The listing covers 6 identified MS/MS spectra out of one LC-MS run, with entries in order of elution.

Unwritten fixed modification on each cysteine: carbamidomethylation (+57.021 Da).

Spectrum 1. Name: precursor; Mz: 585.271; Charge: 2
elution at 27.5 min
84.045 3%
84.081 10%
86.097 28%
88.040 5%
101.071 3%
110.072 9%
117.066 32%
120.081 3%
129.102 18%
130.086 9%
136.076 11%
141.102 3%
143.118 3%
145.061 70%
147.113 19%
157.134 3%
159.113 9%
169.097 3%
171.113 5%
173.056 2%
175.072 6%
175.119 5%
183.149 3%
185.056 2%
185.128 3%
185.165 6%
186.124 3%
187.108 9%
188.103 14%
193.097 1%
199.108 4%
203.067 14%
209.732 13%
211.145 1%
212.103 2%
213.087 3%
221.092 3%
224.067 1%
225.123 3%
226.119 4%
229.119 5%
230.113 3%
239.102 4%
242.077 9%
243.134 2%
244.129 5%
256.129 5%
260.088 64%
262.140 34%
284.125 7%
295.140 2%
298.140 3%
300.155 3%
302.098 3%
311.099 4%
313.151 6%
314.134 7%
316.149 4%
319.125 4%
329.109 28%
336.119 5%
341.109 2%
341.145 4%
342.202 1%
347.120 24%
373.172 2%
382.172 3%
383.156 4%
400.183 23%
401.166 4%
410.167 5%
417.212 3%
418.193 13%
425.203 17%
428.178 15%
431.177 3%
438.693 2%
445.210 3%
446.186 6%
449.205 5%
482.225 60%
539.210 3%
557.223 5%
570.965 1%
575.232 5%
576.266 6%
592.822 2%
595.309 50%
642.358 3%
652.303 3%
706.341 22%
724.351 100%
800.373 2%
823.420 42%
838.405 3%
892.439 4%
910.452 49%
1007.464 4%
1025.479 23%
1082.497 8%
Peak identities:
ion	m/z
y6	724.351
b2	145.061
b3	260.088
y4	482.225
y5	595.309
y8	910.452
y7	823.420
y2	262.140
a2	117.066
b4-H2O	329.109
immonium L/I	86.097
b4	347.120
y9	1025.479
y6-H2O	706.341
y1	147.113
y1-H2O	129.102
y3	425.203
b5-H2O	428.178
int. DS	203.067
a5	418.193
immonium Y	136.076
immonium K-NH3	84.081
int. SV	187.108
y1-NH3	130.086
b3-H2O	242.077
int. SV-CO	159.113
y10	1082.497
parent-H2O++	576.266
b5	446.186
int. DS-CO	175.072
int. VE	229.119
int. LGYD	449.205
y2-H2O	244.129
immonium D	88.040
b6	575.232
b6-H2O	557.223
int. GYD	336.119
int. LG	171.113
int. SVE	316.149
a4	319.125
y9-H2O	1007.464
y8-H2O	892.439
int. SV-H2O	169.097
int. DSVE	431.177
int. ELG	300.155
immonium E-H2O	84.045
int. SVE-H2O	298.140
int. GY	221.092
int. EL-H2O	225.123
int. LG-CO	143.118
int. GD	173.056
int. EL	243.134
int. DS-H2O	185.056
int. VEL	342.202
int. GY-CO	193.097
First choice: SGDSVELGYDK (confidence 99%)

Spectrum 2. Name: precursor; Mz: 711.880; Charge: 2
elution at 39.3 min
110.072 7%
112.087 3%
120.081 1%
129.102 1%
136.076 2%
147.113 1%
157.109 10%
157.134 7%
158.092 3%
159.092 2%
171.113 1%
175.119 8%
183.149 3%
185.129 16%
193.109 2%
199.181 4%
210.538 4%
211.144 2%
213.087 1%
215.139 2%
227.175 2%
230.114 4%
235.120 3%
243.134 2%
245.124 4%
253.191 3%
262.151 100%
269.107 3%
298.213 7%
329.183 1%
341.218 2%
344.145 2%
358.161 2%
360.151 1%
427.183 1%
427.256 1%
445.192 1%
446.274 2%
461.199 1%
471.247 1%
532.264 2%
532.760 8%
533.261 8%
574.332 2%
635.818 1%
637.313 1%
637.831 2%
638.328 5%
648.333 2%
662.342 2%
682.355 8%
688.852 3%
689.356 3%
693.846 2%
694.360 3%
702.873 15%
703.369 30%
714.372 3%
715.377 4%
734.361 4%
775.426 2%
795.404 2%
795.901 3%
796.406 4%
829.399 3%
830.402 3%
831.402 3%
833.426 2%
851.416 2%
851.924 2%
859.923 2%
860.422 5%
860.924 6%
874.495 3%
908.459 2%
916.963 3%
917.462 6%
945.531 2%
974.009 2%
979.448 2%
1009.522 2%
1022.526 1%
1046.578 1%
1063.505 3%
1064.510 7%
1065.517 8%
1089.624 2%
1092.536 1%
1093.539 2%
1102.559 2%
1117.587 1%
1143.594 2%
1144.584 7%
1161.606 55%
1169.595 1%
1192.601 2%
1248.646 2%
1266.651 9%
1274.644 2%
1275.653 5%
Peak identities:
ion	m/z
y2	262.151
b10	1161.606
parent-NH3++	703.369
parent-H2O++	702.873
y1-H2O	157.109
y11	1266.651
y1	175.119
b10-NH3	1144.584
y2-NH3	245.124
immonium R-NH3	112.087
y1-NH3	158.092
b7	874.495
b8	945.531
b11	1248.646
b6	775.426
b10-H2O	1143.594
y6	648.333
b5	662.342
immonium F	120.081
y4-NH3	461.199
b9	1046.578
y3-NH3	360.151
int. VA	171.113
y9	1022.526
y10	1169.595
First choice: RPFFNIVATDSR (confidence 99%)
Likely interfering peptide: HMVLAAAETHPDIPIVLHQDHGSSPAVCQASIR (5+, m/z 712.36): b2 269.107, y4 446.274, y5 574.332, y6 734.361, y7 833.426

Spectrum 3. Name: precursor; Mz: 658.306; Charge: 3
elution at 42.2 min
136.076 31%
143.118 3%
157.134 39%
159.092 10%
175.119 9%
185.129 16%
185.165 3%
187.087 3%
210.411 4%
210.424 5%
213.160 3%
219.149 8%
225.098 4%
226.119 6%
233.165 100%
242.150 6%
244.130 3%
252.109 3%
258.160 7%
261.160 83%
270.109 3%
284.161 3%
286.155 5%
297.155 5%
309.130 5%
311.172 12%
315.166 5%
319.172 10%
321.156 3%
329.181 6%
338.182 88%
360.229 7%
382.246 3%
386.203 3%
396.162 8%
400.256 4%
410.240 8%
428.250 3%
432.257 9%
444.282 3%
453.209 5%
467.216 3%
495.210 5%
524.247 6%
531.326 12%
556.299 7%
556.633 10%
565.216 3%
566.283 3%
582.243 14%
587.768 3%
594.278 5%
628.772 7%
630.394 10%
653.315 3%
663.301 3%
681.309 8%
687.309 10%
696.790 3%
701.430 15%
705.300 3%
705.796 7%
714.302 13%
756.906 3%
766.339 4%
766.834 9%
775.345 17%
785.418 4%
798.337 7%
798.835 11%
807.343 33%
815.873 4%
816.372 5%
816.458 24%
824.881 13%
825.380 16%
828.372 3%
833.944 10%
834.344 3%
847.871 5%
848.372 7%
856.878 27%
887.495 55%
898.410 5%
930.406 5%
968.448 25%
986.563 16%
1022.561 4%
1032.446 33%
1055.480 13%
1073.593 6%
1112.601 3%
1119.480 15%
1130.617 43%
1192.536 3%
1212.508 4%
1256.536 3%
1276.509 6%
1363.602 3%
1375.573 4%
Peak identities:
ion	m/z
a2	233.165
y2	338.182
b2	261.160
y13++	807.343
y8	1032.446
immonium Y	136.076
y14++	856.878
y8-CH4SO	968.448
y13-CH4SO++	775.345
y14-CH4SO++ isotope	825.380
y9	1119.480
y12++	714.302
y9-CH4SO	1055.480
y14-CH4SO++	824.881
y13-NH3++	798.835
immonium W	159.092
y5	687.309
y1	175.119
int. GNHS	396.162
int. VW-CO	258.160
b3	360.229
y10++	628.772
y12-NH3++	705.796
y13-H2O++	798.337
y14-NH3++	848.372
y4	524.247
int. WGNH	495.210
y15++	930.406
int. VW	286.155
int. GNH	309.130
y15-CH4SO++	898.410
y14-H2O++	847.871
y3	453.209
int. HS	225.098
y10-CH4SO	1192.536
y10	1256.536
y6	834.344
y12-CH4SO	1363.602
y2-NH3	321.156
y12-H2O++	705.300
int. NH	252.109
First choice: LFVWGNHSPTM(+15.99)YADYR (confidence 99%)
Likely interfering peptide: AIGSVADAVVIGSR (2+, m/z 657.87): b2 185.129, b3 242.150, y3 319.172, b4 329.181, b5 428.250, y4 432.257, y5 531.326, y6 630.394, y7 701.430, y8 816.458, y9 887.495, y10 986.563, y11 1073.593, y12 1130.617

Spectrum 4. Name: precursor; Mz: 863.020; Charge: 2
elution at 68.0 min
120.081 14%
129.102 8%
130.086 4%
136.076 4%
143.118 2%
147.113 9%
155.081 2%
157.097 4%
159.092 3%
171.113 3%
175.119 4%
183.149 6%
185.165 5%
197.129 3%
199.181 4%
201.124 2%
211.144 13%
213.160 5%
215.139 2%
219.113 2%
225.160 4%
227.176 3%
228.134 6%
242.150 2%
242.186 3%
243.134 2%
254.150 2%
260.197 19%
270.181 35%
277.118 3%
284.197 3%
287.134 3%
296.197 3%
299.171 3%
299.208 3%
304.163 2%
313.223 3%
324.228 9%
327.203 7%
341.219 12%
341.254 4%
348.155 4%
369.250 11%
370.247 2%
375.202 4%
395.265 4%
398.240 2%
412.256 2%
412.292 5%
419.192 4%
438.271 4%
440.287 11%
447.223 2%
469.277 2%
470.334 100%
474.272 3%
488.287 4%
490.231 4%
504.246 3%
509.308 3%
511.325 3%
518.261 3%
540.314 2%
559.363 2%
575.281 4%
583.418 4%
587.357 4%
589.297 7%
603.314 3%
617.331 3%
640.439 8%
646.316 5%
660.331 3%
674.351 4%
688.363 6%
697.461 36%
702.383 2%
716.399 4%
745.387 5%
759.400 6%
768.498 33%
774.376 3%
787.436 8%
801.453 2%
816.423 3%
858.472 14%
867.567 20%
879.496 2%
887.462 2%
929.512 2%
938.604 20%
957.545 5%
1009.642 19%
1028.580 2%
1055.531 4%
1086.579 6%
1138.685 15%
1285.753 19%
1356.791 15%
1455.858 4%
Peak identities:
ion	m/z
y4	470.334
y7	697.461
b3	270.181
y8	768.498
y10	938.604
y9	867.567
y11	1009.642
y13	1285.753
y2	260.197
y12	1138.685
y14	1356.791
b9	858.472
immonium F	120.081
int. IP	211.144
b5	440.287
b4	369.250
y1	147.113
int. IPI	324.228
b8	787.436
y6	640.439
a2	129.102
int. IP-CO	183.149
int. VAG	228.134
b10	957.545
a5	412.292
int. VI-CO	185.165
int. VI	213.160
y1-NH3	130.086
y15	1455.858
b2	157.097
int. AFE	348.155
int. II-CO	199.181
y5	583.418
a4	341.254
b6	587.357
b7	716.399
int. AFEA	419.192
int. VA	171.113
int. AVAG	299.171
int. IVA	284.197
int. FE	277.118
a3	242.186
int. II	227.176
int. VAFE	447.223
int. AAV	242.150
a6	559.363
int. VA-CO	143.118
b11	1028.580
int. AF	219.113
First choice: GVIVAFEAAVAGGIPIIK (confidence 99%)

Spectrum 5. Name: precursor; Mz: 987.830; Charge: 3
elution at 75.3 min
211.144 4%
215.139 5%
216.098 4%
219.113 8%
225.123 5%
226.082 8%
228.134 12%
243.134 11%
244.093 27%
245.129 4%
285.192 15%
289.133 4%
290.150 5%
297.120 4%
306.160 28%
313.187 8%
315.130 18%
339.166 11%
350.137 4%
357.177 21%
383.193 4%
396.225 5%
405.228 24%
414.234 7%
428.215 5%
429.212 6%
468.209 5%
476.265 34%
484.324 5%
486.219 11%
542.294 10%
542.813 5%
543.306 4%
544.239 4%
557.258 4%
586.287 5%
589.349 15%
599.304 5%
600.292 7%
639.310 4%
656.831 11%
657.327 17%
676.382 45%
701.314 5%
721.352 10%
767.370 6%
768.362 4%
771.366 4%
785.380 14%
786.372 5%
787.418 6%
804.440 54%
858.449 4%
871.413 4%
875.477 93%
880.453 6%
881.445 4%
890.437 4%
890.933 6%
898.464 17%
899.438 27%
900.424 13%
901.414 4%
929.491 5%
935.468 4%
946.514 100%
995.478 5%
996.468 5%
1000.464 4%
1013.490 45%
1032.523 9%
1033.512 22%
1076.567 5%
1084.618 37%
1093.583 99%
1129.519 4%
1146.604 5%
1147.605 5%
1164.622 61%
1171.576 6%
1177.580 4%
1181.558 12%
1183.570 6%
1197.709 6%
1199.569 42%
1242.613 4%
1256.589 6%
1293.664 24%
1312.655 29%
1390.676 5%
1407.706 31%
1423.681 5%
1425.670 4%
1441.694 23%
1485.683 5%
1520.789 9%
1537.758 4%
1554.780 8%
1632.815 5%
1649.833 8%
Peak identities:
ion	m/z
y9	946.514
y10	1093.583
y8	875.477
y11	1164.622
y7	804.440
y6	676.382
b10	1013.490
b11	1199.569
y4	476.265
y13	1407.706
b12	1312.655
y2	306.160
int. QD	244.093
y12	1293.664
y3	405.228
b13	1441.694
int. DQL	357.177
int. NEA	315.130
b7	657.327
b9	898.464
y5	589.349
a4	285.192
b8	785.380
b11-H2O	1181.558
int. LN	228.134
int. IE	243.134
int. ELNE	486.219
b6	542.294
y18++	1032.523
y14	1520.789
y15	1649.833
b14	1554.780
int. AF	219.113
b4	313.187
b5	414.234
b8-H2O	767.370
b9-H2O	880.453
int. WIE	429.212
a11	1171.576
y7-NH3	787.418
b5-H2O	396.225
int. LT	215.139
int. AFA	290.150
b10-NH3	996.468
b13-H2O	1423.681
int. LNEA	428.215
y11-H2O isotope	1147.605
y13-NH3	1390.676
b10-H2O	995.478
y11-H2O	1146.604
y15-NH3	1632.815
int. IE-H2O	225.123
y9-NH3	929.491
int. NEA-H2O	297.120
b7-H2O	639.310
int. DWIE	544.239
int. QS	216.098
b9-NH3	881.445
b14-NH3	1537.758
y8-NH3	858.449
y2-NH3	289.133
First choice: AAGLTQDQLDWIELNEAFAAQSLAVMR (confidence 99%)

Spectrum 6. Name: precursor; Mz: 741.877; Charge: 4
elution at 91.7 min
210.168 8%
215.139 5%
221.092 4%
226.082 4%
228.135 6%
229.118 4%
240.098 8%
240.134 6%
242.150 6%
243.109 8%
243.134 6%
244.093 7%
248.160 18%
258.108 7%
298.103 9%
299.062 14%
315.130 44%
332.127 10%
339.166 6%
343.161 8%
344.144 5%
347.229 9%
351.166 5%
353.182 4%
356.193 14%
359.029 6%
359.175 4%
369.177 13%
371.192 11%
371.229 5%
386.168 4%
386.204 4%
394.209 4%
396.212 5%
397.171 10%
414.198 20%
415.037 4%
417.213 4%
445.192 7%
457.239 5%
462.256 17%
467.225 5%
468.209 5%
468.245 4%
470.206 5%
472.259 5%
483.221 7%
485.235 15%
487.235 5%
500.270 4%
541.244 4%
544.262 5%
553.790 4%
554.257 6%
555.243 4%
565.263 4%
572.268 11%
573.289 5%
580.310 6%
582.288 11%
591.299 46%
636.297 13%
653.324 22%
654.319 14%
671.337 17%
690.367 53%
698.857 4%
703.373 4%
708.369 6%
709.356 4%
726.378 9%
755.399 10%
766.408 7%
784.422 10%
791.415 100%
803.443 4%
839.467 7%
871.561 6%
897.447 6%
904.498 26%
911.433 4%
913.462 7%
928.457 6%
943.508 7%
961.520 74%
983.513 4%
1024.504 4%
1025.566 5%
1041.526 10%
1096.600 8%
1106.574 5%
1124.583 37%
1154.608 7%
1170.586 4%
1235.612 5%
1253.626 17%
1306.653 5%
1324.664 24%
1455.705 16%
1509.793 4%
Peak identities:
ion	m/z
y7	791.415
y9	961.520
y6	690.367
y5	591.299
b3	315.130
y10	1124.583
y8	904.498
y12	1324.664
b7-H2O	653.324
b4	414.198
y2	248.160
b7	671.337
y11	1253.626
y4	462.256
y13	1455.705
b5	485.235
int. IQN	356.193
int. IEQ	371.192
b6	572.268
b4-NH3	397.171
int. MAE	332.127
b10	1041.526
b8	784.422
y3	347.229
b3-NH3	298.103
int. QN	243.109
int. NEV	343.161
int. EQ-H2O	240.098
b8-H2O	766.408
int. TVED	445.192
y9-H2O	943.508
int. EQ	258.108
int. NE	244.093
b11	1154.608
b9	913.462
int. QI	242.150
int. IE	243.134
b6-H2O	554.257
int. NL	228.135
b5-H2O	467.225
a5	457.239
b5-NH3	468.209
y12-H2O	1306.653
y10-H2O	1106.574
y9-H2O++	472.259
int. VED	344.144
y11-H2O	1235.612
y5-H2O	573.289
y7++	396.212
int. LT	215.139
int. ASVI	371.229
int. QNLM	487.235
int. EV	229.118
b14	1509.793
b10-NH3	1024.504
y10-H2O++	553.790
int. IEQ-H2O	353.182
b6-NH3	555.243
a4	386.204
int. NLM	359.175
int. NE-H2O	226.082
int. YG	221.092
First choice: ANEVASVIEQIQNLMAEYGLTVEDVTK (confidence 99%)

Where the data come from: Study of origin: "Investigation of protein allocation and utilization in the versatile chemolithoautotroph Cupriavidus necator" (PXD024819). The sample is from Cupriavidus necator H16. The study asks how the chemolithoautotroph Cupriavidus necator H16 allocates its proteome across growth conditions. Cells were grown in chemostats limited by fructose, formate, succinate or ammonium, with the dilution (growth) rate raised stepwise from 0.05 to 0.25 per hour. Steady-state proteomes were quantified label-free and used to constrain a resource balance analysis model. Sample details: strain: H16 (DSM 428); genome: GCA_000009285.2; material: whole cells; setting: chemostat steady state; medium: minimal medium, ammonium limitation (fructose carbon source); dilution rate: 0.25 per hour. Proteins were subjected to digestion with trypsin. The mass spectrometer used was Q Exactive HF, with HCD as the fragmentation method.